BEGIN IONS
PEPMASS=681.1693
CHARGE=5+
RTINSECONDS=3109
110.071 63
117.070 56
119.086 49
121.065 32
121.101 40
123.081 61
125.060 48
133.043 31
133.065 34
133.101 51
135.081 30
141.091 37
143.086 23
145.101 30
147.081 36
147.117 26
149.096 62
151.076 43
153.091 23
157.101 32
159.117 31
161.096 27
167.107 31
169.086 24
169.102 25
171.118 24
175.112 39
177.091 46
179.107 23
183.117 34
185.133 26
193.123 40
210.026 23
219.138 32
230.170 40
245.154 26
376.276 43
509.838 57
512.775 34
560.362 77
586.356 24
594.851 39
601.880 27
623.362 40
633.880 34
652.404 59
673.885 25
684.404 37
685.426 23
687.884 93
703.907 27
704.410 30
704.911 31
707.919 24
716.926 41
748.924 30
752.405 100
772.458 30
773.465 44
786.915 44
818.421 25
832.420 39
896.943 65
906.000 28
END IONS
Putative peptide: [TMT6plex]-VVRNEFTLGEEC[Carbamidomethyl]ELETM[Oxidation]TGEK[TMT6plex]VK[TMT6plex]
Confidence: 99%
Mods: a TMT 6/10/11-plex tag on the N-terminus, carbamidomethylation on C12, oxidation on M17, a TMT 6/10/11-plex tag on K21 and a TMT 6/10/11-plex tag on K23
Chemical formula: C138[13C]12H248N33[15N]3O48S2
Theoretical neutral mass: 3400.7827 Da
Matched intensity: 35%
Bond coverage: 12 of 22
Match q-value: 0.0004
Protein match: Fatty acid-binding protein, liver (Fabp1, P12710)
Measured neutral mass: 3400.810 Da
Order not fixed by the main ion series: V1-L8, G19-V22
Peak annotations: immonium C(cam) = 133.043 | whole tag = 230.170 | y1+ = 376.276 | y5++ = 509.838 | y6++ = 560.362 | b8++ = 594.851 | y7-CH4SO++ = 601.880 | b9++ = 623.362 | y7++ = 633.880 | y8-CH4SO++ = 652.404 | y8++ = 684.404 | b10++ = 687.884 | y9-CH4SO++ = 716.926 | y9++ = 748.924 | b11++ = 752.405 | b12++ = 832.420 | b13++ = 896.943

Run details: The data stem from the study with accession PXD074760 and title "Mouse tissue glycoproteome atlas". Species sampled: Mus musculus. Sample details: strain: C57BL/6N; material: small intestine; extract: glycopeptide enriched (ZIC-HILIC); sex: 5 male and 5 female mice plus pooled reference in one TMT set. Cleaved with trypsin. Instrument: Orbitrap Exploris 240, HCD.